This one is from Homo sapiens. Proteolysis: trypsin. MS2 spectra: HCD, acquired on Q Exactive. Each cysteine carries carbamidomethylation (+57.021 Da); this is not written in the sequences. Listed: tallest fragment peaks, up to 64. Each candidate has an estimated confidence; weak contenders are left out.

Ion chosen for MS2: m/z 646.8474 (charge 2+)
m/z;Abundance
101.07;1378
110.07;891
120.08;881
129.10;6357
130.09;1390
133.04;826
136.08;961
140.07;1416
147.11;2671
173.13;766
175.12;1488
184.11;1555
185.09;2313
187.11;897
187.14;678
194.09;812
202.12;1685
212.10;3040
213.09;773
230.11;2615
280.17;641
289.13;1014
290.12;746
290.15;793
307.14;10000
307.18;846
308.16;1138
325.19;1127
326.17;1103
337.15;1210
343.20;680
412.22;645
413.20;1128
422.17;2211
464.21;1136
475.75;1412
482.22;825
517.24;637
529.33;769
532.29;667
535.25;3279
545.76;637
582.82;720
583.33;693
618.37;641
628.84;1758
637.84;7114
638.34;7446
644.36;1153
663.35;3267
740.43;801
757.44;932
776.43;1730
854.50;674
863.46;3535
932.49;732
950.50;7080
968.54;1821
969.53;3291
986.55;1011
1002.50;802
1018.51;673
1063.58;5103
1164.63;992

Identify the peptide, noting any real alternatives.
QTLSSLKLDCK
Confidence in the match: 0.99

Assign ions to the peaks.
101.07 a1+; 129.10 y1-H2O+; 130.09 y1-NH3+; 133.04 imm. C(cam); 147.11 y1+; 202.12 a2+; 212.10 b2-H2O+; 213.09 b2-NH3+; 230.11 b2+; 289.13 y2-H2O+; 290.12 y2-NH3+; 307.14 y2+; 325.19 b3-H2O+; 326.17 b3-NH3+; 343.20 b3+; 412.22 b4-H2O+; 413.20 b4-NH3+; 422.17 y3+; 475.75 y8++; 517.24 y4-H2O+; 532.29 y9++; 535.25 y4+; 582.82 y10++; 637.84 precursor-H2O++; 638.34 precursor-NH3++; 663.35 y5+; 740.43 b7-H2O+; 776.43 y6+; 854.50 b8-NH3+; 863.46 y7+; 932.49 y8-H2O+; 950.50 y8+; 968.54 b9-H2O+; 969.53 b9-NH3+; 986.55 b9+; 1063.58 y9+; 1164.63 y10+

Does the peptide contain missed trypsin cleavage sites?
It contains 1, located after K7.